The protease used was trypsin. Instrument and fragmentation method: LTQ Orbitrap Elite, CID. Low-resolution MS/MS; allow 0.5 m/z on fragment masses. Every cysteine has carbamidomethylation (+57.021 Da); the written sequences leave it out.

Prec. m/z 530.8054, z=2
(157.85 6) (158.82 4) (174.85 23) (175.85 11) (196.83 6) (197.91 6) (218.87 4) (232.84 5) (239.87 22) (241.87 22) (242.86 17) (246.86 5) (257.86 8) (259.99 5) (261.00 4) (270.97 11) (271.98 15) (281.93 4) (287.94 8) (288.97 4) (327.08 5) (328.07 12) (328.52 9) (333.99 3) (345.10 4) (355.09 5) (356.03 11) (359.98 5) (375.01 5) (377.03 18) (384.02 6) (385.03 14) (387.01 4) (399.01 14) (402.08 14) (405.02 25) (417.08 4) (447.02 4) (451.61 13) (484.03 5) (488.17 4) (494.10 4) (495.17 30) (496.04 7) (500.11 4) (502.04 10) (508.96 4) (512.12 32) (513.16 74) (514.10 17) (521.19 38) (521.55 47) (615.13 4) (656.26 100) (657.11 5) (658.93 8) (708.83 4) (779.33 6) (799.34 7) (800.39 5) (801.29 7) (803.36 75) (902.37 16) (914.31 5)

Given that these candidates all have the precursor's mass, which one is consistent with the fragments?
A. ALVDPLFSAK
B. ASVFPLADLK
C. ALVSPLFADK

Pick B, ASVFPLADLK. Matched b and y ions per candidate: 4 for A, 16 for B and 3 for C.

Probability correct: 0.99
Labelled peaks: {"b3-H2O+": 239.87, "b3+": 257.86, "y2+": 259.99, "y6++": 328.52, "y3+": 375.01, "a4+": 377.03, "b4-H2O+": 387.01, "y7++": 402.08, "b4+": 405.02, "y8++": 451.61, "b5-H2O+": 484.03, "y9++": 495.17, "b5+": 502.04, "parent-H2O++": 521.55, "b6+": 615.13, "y6+": 656.26, "y6+ isotope": 657.11, "b8+": 801.29, "y7+": 803.36, "y8+": 902.37, "b9+": 914.31}